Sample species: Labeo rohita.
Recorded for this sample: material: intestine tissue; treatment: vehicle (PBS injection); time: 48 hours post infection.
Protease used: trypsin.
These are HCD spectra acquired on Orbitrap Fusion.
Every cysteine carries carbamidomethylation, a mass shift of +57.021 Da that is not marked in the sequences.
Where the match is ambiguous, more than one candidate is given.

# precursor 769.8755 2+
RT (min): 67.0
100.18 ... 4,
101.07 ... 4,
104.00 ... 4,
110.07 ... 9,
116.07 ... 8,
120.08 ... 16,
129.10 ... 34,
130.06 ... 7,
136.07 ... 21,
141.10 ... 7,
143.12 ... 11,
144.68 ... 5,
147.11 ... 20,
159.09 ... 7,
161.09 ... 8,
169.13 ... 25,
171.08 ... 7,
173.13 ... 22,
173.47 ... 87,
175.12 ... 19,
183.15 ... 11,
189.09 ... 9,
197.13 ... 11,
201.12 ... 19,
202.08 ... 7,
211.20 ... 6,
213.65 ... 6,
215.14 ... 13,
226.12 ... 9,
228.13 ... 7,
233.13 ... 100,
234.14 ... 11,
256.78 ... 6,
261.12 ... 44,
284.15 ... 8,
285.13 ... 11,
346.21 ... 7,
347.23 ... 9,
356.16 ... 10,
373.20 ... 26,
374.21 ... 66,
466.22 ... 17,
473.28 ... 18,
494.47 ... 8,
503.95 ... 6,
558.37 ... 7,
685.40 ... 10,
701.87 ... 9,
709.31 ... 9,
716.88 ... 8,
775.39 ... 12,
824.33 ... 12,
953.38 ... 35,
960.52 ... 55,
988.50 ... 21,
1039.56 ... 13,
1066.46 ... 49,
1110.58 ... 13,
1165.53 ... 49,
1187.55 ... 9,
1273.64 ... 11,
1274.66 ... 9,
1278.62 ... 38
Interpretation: M[Oxidation]IIVIEDQDGFDK
Conf.: firm
Chemical formula: C67H107N15O24S; Calculated mass: 1537.7334 Da; Precursor error: +2.0 ppm; Intensity explained: 47%; Bond coverage: 8 of 12; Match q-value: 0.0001; Observed mass: 1537.736 Da
Fragment ions: 147.11 is y(1) +K, 466.22 is y(4) +GFD, 709.31 is y(6) +QD, 824.33 is y(7) +D, 953.38 is y(8) +E, 1066.46 is y(9) +I, 1165.53 is y(10) +V, 1278.62 is y(11) +I, 261.12 is b(2) +M[Oxidation]I, 374.21 is b(3) +I, 473.28 is b(4) +V, 129.10 is y(1)-H2O, 197.13 is b(2)-CH4SO, 233.13 is a(2), 346.21 is a(3), 101.07 is imm(Q), 120.08 is imm(F)